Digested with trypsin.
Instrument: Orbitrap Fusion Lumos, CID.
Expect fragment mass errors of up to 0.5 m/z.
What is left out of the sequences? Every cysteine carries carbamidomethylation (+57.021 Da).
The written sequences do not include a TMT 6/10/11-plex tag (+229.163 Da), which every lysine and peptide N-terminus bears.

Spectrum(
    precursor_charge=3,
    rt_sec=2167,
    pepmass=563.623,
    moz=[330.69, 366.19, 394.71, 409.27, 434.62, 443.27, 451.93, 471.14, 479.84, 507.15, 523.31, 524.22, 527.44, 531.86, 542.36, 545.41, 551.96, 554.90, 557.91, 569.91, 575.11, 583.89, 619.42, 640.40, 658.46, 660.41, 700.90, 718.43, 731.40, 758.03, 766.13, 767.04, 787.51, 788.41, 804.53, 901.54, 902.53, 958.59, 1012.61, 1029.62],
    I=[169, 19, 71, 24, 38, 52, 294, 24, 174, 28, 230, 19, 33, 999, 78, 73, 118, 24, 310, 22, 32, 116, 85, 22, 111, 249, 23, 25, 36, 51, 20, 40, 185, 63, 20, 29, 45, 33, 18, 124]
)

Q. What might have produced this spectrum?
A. DLSLENGAHAYNR (99%)

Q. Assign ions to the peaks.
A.
557.91 parent-H2O+++
451.93 y8++
660.41 y5+
523.31 y4+
787.51 b5+
479.84 b7++
330.69 y5++
1029.62 b8+
583.89 b9++
658.46 b4+
619.42 b10++
545.41 b3+
394.71 y7++
758.03 b12++
902.53 y8+
731.40 y6+
958.59 b7+
527.44 b3-H2O+
901.54 b6+
700.90 b11++
640.40 b4-H2O+
524.22 y4+ 13C
1012.61 b8-NH3+

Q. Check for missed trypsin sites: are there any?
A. Count: 0.

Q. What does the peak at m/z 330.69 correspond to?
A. m/z 330.69: y5++, the last 5 residues (HAYNR), charge 2+.

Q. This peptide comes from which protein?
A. DNA (cytosine-5)-methyltransferase 1 (DNMT1, P26358), residues 89 to 101.

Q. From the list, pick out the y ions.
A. y4, y5, y6, y7 and y8.